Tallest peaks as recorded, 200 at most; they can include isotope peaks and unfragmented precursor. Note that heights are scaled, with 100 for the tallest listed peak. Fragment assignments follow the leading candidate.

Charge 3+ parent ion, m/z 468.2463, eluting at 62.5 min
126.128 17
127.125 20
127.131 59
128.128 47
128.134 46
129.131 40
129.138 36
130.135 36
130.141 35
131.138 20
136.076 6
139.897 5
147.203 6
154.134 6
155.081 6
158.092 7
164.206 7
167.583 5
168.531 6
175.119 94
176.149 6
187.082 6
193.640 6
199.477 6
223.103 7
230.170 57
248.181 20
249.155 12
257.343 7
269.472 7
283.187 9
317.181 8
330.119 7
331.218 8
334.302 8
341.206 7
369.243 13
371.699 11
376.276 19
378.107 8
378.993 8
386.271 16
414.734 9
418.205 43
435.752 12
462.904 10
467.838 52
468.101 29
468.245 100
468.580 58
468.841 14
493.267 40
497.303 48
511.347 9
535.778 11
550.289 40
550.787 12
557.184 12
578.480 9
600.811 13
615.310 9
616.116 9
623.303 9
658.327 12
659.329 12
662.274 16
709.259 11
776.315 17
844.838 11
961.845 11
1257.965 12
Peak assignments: 175.119 y1 +R, 418.205 y3 +NE, 662.274 y5 +ED, 776.315 y6 +N, 386.271 b1 +[+229.1629]-R, 193.640 b1²⁺, 435.752 b5²⁺, 493.267 b6²⁺ +D, 550.289 b7²⁺ +N, 158.092 y1-NH3, 497.303 b2-NH3, 249.155 b2-NH3²⁺, 468.245 parent³⁺, 230.170 tag ion, 126.128 reporter ion, 127.125 reporter ion, 127.131 reporter ion, 128.128 reporter ion, 128.134 reporter ion, 129.131 reporter ion, 129.138 reporter ion, 130.135 reporter ion, 130.141 reporter ion, 131.138 reporter ion, 468.580 parent³⁺ 13C, 550.787 b7²⁺ 13C
Proposed peptides:
- [+229.1629]-RQINEDNER, 99%
Modifications: a TMT 6/10/11-plex tag on the N-terminus | Explained intensity: 66% | Cleavages seen: 7 of 8 | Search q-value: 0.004 | From protein: Pre-mRNA-splicing factor ATP-dependent RNA helicase PRP16 (DHX38, Q92620) | Measured neutral mass: 1401.717 Da | Order taken from the database: Q2-I3

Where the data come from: The biological source of the sample is Homo sapiens. Experimental condition: material: lung tissue; clinical group: never-smoker lung adenocarcinoma without EGFR or ALK alteration; extract: tryptic peptides, high-pH reversed-phase fraction, global proteome; fraction: 8. The peptides come from proteins digested with trypsin. Fragmentation: HCD; instrument: Q Exactive.